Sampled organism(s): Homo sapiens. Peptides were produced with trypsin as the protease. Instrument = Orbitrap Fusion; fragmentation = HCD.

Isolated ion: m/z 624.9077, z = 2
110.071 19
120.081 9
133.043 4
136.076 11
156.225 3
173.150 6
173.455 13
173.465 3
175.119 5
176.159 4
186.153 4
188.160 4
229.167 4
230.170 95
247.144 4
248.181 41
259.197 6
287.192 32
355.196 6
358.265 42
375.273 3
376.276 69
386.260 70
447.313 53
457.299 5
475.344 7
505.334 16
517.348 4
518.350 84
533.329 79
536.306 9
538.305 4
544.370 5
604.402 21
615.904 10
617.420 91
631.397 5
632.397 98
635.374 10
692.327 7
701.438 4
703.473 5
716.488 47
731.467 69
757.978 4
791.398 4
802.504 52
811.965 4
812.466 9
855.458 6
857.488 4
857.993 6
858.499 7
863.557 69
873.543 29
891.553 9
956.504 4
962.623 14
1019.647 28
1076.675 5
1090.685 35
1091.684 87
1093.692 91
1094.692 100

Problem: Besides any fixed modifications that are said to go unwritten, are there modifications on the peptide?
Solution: Yes - a TMT 6/10/11-plex tag on the N-terminus and a TMT 6/10/11-plex tag on K8.

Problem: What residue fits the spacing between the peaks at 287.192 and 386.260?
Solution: Difference 99.068, in line with valine (V) (residue mass 99.068).

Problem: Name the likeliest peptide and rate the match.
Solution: (tmt)-GVFVVAAK(tmt)
Confidence in the match: near certain

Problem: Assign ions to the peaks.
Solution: 632.397 (b(4)) | 230.170 (tag ion) | 617.420 (y(4)) | 518.350 (y(3)) | 533.329 (b(3)) | 386.260 (b(2)) | 731.467 (b(5)) | 863.557 (y(6)) | 376.276 (y(1)) | 447.313 (y(2)) | 802.504 (b(6)) | 716.488 (y(5)) | 358.265 (a(2)) | 287.192 (b(1)) | 873.543 (b(7)) | 604.402 (a(4)) | 505.334 (a(3)) | 962.623 (y(7)) | 615.904 (p-H2O^2) | 120.081 (Imm-F) | 259.197 (a(1)) | 703.473 (a(5)) | 247.144 (int(VF))

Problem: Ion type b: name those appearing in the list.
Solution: b1, b2, b3, b4, b5, b6 and b7.

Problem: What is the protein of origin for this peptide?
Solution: 3-ketoacyl-CoA thiolase, mitochondrial (ACAA2, P42765), residues 6 to 13.